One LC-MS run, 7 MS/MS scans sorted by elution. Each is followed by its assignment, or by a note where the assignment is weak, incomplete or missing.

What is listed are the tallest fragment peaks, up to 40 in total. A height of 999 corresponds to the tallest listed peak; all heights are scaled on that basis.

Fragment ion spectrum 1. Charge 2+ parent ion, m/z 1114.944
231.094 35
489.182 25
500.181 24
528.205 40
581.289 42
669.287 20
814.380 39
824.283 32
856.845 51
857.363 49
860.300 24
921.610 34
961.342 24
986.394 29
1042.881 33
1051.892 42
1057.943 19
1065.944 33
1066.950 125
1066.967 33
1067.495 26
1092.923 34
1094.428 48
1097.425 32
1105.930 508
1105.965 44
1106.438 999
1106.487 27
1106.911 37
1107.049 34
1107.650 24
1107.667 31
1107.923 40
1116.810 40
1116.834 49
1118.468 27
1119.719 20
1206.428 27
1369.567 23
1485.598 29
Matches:
1) EEEEPMDTSS(+79.97)VTHTEHYK (prob. 0.25)
2) EEEEPMDTS(+79.97)SVTHTEHYK (prob. 0.15)
3) EEEEPMDTSSVT(+79.97)HTEHYK (prob. 0.10)
Positional isomers that this scan does not fully resolve.
Interpreted peaks under the best match:
m/z 814.380: y6
m/z 1369.567: y11
m/z 856.845: y14 2+
m/z 860.300: b7
m/z 961.342: b8
m/z 231.094: a2
m/z 1065.944: precursor-H3PO4 2+
m/z 1105.930: precursor-H2O 2+
m/z 1106.438: precursor-NH3 2+

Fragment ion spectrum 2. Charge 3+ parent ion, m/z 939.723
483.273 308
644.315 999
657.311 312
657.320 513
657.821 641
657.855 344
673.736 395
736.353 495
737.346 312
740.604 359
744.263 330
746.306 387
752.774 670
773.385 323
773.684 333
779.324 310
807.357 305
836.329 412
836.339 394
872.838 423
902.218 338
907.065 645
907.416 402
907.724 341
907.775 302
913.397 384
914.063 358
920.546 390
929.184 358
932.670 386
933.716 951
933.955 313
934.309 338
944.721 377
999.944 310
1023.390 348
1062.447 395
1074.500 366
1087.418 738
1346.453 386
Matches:
1) RKS(+79.97)EDGT(+79.97)PAEDGTPAATGGSQPPSMGR (prob. 0.90)
Intensity explained: 50%
Interpreted peaks:
m/z 644.315: y6
m/z 1074.500: y11
m/z 657.320: y14 2+
m/z 736.353: y16 2+
m/z 934.309: b7
m/z 1346.453: b11
m/z 673.736: b11 2+
m/z 752.774: b13 2+
m/z 1023.390: b20 2+
m/z 1087.418: b21 2+
m/z 483.273: b4-H3PO4
m/z 836.329: b7-H3PO4
m/z 744.263: b13-NH3 2+
m/z 907.065: precursor-H3PO4 3+
m/z 933.716: precursor-H2O 3+
m/z 657.821: y14 2+ iso1

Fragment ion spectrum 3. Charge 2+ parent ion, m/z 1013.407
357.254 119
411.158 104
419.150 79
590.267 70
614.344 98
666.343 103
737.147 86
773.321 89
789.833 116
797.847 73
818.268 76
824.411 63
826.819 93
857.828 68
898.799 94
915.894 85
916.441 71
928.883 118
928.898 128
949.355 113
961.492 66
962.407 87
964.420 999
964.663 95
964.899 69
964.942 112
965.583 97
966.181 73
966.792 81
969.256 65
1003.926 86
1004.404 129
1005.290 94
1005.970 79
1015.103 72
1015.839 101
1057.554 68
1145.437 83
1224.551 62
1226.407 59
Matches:
1) VAY(+79.97)EGSDS(+79.97)EKGEGAEPLK (prob. 0.50)
2) VAYEGS(+79.97)DS(+79.97)EKGEGAEPLK (prob. 0.35)
Positional isomers that this scan does not fully resolve.
Interpreted peaks under the best match:
m/z 357.254: y3
m/z 614.344: y6
m/z 1057.554: y10
m/z 1224.551: y11
m/z 969.256: b8
m/z 1226.407: b10
m/z 797.847: y15-H2O 2+
m/z 964.420: precursor-H3PO4 2+
m/z 1004.404: precursor-H2O 2+

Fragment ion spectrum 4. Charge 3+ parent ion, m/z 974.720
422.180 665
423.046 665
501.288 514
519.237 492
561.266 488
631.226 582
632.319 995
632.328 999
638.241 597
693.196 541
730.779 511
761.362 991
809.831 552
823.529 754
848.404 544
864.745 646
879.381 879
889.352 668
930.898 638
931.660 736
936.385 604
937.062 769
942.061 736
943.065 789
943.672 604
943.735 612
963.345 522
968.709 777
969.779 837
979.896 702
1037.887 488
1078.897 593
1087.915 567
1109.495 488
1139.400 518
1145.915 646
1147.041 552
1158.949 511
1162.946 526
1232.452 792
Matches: no confident match

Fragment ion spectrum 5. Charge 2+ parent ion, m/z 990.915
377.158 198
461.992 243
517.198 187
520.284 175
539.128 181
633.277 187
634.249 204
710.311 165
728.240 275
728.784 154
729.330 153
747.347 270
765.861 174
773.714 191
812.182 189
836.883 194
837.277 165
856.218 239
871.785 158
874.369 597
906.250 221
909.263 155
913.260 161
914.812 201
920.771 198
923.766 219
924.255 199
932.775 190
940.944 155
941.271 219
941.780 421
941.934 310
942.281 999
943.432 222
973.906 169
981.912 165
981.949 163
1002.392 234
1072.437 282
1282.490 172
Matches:
1) FSPDGELYASGS(+79.97)EDGTLR (prob. 0.20)
2) FSPDGELYAS(+79.97)GSEDGTLR (prob. 0.20)
3) FSPDGELYASGSEDGT(+79.97)LR (prob. 0.15)
Positional isomers that this scan does not fully resolve.
Interpreted peaks under the best match:
m/z 1072.437: y10
m/z 941.934: precursor-H3PO4 2+
m/z 981.912: precursor-H2O 2+

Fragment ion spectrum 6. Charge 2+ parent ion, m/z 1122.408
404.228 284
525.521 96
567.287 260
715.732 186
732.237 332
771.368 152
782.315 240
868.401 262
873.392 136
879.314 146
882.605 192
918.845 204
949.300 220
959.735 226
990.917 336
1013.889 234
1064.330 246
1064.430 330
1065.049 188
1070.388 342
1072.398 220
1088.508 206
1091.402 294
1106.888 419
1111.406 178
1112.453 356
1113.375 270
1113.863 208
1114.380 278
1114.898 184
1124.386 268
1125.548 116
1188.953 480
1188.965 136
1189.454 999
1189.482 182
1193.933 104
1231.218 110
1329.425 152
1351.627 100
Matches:
1) SMGYDDLDYGM(+15.99)MS(+79.97)DYGTAR (prob. 0.40)
2) SMGYDDLDY(+79.97)GM(+15.99)MSDYGTAR (prob. 0.10)
3) SMGYDDLDY(+79.97)GMM(+15.99)SDYGTAR (prob. 0.05)
Positional isomers that this scan does not fully resolve.
Interpreted peaks under the best match:
m/z 404.228: y4
m/z 567.287: y5
m/z 782.315: b7
m/z 1070.388: y18-NH3 2+
m/z 879.314: b8-H2O
m/z 1113.375: precursor-H2O 2+

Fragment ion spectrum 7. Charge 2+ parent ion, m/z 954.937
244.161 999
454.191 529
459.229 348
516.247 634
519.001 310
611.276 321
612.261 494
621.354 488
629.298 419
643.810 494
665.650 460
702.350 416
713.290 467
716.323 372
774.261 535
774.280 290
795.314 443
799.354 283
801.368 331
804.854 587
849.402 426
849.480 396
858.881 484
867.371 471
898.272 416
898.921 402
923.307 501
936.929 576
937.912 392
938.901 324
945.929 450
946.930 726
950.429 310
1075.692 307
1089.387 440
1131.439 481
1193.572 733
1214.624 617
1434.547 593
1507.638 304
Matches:
1) ASNLENSTY(+79.97)DLYTIPK (prob. 0.85)
Intensity explained: 32%
Interpreted peaks:
m/z 244.161: y2
m/z 621.354: y5
m/z 849.480: y7
m/z 1193.572: y9
m/z 629.298: b6
m/z 716.323: b7
m/z 867.371: y14-NH3 2+
m/z 611.276: b6-H2O
m/z 612.261: b6-NH3
m/z 799.354: b8-H2O
m/z 1434.547: b12-NH3
m/z 945.929: precursor-H2O 2+

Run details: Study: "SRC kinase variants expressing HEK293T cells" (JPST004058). This sample is of Homo sapiens origin. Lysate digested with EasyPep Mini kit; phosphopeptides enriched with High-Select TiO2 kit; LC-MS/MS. Experimental condition: strain: HEK293T; material: cell lysate; extract: TiO2 phosphopeptide enrichment. Peptides were produced with trypsin as the protease.